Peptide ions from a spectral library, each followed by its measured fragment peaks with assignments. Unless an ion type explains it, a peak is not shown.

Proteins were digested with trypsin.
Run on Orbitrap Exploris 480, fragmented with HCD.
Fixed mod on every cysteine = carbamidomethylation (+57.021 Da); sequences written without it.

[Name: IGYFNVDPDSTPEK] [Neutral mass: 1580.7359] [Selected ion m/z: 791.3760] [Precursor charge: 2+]
# mass/charge,abundance,label
120.081,23,imm F
129.102,5,y1-18
136.076,100,imm Y
143.118,3,a2
147.113,8,y1
171.113,10,b2
186.124,4,int. NV-28
193.097,4,int. GY-28
214.118,3,int. NV
221.092,4,int. GY
227.102,5,int. PE
262.118,13,int. FN
283.144,12,int. YF-28
311.138,6,int. YF
334.176,29,b3
361.186,3,int. FNV
368.160,5,int. GYF
373.208,41,y3
425.181,6,int. YFN
453.249,11,a4
474.255,7,y4
476.211,3,int. FNVD
481.245,3,b4
561.287,14,y5
578.260,12,b5-17
595.285,4,b5
676.318,4,y6
677.328,6,b6-17
694.360,7,b6
755.357,4,y7-18
773.367,92,y7
809.380,6,b7
888.393,66,y8
987.463,28,y9
1084.480,4,y10-17
1101.505,44,y10
1248.573,24,y11
1468.659,8,y13
//
Probability: 99%